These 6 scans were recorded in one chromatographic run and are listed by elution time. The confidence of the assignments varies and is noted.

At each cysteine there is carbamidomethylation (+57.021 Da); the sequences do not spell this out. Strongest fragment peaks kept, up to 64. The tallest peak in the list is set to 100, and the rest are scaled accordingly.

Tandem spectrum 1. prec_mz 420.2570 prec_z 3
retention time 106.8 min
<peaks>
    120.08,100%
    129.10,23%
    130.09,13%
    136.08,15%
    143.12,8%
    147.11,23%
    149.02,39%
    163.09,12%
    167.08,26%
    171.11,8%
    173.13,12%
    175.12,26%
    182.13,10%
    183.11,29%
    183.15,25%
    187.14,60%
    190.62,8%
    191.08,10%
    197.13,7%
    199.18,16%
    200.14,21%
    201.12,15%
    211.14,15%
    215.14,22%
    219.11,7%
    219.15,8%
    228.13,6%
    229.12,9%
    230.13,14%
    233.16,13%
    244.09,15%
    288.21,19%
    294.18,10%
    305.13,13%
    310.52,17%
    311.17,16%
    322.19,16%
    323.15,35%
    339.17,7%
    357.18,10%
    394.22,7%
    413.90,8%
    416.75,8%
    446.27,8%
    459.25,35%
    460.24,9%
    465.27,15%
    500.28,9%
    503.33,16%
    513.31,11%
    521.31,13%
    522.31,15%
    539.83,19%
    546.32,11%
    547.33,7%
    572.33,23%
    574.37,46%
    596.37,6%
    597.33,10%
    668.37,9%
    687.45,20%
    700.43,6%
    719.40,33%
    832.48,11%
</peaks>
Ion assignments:
129.10	y1-H2O
130.09	y1-NH3
147.11	y1
187.14	a2
197.13	b2-H2O
200.14	y3-NH3 2+
215.14	b2
339.17	internal-LEN-H2O
357.18	internal-LEN
503.33	y4
513.31	y9-H2O 2+
522.31	y9 2+
574.37	y5
687.45	y6
Assignment: TLENLLASIRK via the M+1 peak [near certain, 99%]

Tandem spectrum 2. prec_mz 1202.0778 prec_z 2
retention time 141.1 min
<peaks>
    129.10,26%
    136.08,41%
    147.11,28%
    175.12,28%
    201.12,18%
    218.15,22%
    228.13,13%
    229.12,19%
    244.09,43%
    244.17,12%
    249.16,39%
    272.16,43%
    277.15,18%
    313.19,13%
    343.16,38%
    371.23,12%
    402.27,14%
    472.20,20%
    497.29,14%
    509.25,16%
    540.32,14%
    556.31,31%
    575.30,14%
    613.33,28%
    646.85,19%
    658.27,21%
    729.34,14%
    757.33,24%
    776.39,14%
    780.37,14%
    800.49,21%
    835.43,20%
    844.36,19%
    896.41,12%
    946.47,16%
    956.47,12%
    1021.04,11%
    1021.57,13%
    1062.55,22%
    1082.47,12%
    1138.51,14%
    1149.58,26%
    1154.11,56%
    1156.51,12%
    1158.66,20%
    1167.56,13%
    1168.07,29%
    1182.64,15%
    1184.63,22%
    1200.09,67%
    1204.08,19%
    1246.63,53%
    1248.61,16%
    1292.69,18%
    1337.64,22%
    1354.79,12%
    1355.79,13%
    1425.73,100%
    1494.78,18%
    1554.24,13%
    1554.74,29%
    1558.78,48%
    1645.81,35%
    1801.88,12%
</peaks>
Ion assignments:
129.10	y1-H2O
147.11	y1
201.12	y2-NH3
218.15	y2
244.09	b2
343.16	b3
402.27	y4
472.20	b4
575.30	y11 2+
658.27	b6
729.34	a7
757.33	b7
800.49	y8
844.36	b8
1062.55	y10
1138.51	b11-H2O
1149.58	y11
1156.51	b11
1182.64	y12-CH4SO
1246.63	y12
1494.78	y15-CH4SO
1558.78	y15
1645.81	y16
1801.88	y18
Assignment: NEVEEGVSPSQPSM[Oxidation]DGILDAIAK via the M+1 peak [near certain, 99%]

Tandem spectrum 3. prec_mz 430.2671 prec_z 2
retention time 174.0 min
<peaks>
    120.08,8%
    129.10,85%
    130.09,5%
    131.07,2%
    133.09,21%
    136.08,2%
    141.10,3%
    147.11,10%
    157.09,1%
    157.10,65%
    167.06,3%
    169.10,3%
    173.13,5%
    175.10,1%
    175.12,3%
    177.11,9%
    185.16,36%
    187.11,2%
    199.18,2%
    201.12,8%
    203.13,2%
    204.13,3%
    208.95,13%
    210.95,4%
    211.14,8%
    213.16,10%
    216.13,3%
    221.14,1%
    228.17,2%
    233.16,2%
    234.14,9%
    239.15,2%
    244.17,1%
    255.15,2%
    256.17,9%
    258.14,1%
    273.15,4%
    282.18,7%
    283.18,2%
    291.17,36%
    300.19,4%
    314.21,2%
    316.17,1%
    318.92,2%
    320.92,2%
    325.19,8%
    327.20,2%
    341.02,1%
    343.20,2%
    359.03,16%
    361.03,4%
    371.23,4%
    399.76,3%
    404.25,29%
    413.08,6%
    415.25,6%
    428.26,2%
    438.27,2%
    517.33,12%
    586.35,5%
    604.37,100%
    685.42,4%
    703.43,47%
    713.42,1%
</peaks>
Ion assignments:
129.10	a1
130.09	y1-NH3
147.11	y1
157.10	b1
169.10	internal-VS-H2O
173.13	internal-SL-CO
187.11	internal-VS
201.12	internal-SL
216.13	y2-H2O
228.17	a2
234.14	y2
256.17	b2
258.14	internal-IGS
273.15	y3-H2O
282.18	internal-VSL-H2O
291.17	y3
300.19	internal-VSL
314.21	internal-SLI
325.19	b3-H2O
343.20	b3
371.23	internal-SLIG
404.25	y4
438.27	b4-H2O
517.33	y5
586.35	y6-H2O
604.37	y6
685.42	y7-H2O
703.43	y7
713.42	b7
Assignment: [Carbamyl]-LVSLIGSK [very likely, 90%]

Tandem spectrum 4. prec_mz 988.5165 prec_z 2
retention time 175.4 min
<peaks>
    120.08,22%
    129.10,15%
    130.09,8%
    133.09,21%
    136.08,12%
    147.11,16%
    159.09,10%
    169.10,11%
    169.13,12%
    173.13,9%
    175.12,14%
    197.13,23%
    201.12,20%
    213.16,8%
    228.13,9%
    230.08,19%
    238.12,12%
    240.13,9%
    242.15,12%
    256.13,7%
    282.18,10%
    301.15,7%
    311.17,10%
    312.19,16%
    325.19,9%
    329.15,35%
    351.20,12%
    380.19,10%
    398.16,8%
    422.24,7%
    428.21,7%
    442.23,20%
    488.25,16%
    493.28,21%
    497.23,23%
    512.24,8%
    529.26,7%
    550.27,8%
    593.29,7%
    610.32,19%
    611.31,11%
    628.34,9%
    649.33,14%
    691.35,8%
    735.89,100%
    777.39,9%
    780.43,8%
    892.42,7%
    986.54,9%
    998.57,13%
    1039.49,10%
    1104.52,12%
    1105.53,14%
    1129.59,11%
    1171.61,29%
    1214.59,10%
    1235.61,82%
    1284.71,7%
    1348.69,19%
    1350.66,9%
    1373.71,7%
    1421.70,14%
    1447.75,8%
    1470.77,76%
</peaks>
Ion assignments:
120.08	immonium F
129.10	y1-H2O
130.09	y1-NH3
147.11	y1
173.13	a2
201.12	b2
282.18	b3-H2O
329.15	internal-VN[Deamidated]N
428.21	internal-VN[Deamidated]NV
442.23	internal-N[Deamidated]NVL
512.24	b5-NH3
529.26	b5
550.27	y4
610.32	b6-H2O
628.34	b6
777.39	y6
892.42	y7
1039.49	y8
1171.61	y10-CH4SO
1235.61	y10
1348.69	y11
1447.75	y12
Assignment: ISVN[Deamidated]NVLPVFDNLM[Oxidation]QQK [toss-up, 60%] or ISVNN[Deamidated]VLPVFDNLM[Oxidation]QQK [toss-up, 40%]
Positional isomers that this scan does not fully resolve.

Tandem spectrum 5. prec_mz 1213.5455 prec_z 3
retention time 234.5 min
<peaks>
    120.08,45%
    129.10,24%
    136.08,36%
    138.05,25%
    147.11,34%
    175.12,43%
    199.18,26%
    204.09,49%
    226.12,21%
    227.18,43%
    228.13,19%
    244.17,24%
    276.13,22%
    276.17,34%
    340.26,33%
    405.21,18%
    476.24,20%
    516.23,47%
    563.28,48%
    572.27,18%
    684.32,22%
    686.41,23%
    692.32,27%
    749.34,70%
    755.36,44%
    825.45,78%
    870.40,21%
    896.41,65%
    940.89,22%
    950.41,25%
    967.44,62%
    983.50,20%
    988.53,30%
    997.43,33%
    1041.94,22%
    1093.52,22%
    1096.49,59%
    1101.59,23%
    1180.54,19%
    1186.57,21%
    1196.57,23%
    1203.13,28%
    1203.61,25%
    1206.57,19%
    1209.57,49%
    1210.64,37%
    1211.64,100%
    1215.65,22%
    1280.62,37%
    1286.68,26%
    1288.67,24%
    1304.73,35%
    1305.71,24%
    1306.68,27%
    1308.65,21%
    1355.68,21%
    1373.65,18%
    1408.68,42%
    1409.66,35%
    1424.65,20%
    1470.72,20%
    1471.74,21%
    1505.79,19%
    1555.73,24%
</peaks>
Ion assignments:
120.08	immonium F
175.12	y1
244.17	a3
276.13	internal-AFG
276.17	y2
405.21	y3
476.24	y4
516.23	b5
563.28	y5
684.32	b7
692.32	y6
749.34	y7
755.36	b8
896.41	y8
950.41	y9-NH3
967.44	y9
1096.49	y10
1209.57	y11
1280.62	y12
1408.68	y14
1555.73	y15
Assignment: ALSDEPAAGGPEEEAEDETLAFGAALEAFGESAETR via the M+1 peak [very likely, 90%]

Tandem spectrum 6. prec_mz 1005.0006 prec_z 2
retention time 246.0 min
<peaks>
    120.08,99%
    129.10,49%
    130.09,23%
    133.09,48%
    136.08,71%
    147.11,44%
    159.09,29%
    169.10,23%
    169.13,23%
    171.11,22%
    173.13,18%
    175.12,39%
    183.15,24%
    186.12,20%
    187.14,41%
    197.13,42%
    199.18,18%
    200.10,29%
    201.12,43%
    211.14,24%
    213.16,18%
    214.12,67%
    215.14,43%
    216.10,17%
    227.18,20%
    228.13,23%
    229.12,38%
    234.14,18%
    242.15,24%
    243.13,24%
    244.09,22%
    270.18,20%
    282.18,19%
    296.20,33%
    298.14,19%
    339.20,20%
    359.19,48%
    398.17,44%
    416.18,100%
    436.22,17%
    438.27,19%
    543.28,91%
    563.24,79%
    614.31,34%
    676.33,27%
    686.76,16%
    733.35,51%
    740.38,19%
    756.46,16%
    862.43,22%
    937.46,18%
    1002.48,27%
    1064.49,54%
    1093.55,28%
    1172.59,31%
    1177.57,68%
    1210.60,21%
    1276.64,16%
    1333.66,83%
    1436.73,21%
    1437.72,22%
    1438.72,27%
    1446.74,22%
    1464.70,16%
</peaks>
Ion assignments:
120.08	immonium F
129.10	y1-H2O
130.09	y1-NH3
147.11	y1
169.10	internal-AP
171.11	internal-LG
173.13	internal-LS-CO
186.12	a2
201.12	internal-LS
213.16	internal-VI
214.12	b2
270.18	internal-LGV
359.19	y3
398.17	b4-H2O
416.18	b4
543.28	y5
563.24	b5
614.31	y6
676.33	b6
733.35	b7
862.43	y8
1064.49	y10
1177.57	y11
1276.64	y12
1333.66	y13
1446.74	y14
Assignment: [Carbamyl]-GLSDFLGVISDTFAPSPDK [very likely, 90%]

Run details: The sample was sourced from Homo sapiens. The sample: strain: SUM159; material: cancer cells; resistance: MZ1-resistant; extract: total proteome. Cleaved with trypsin. Fragmentation = HCD.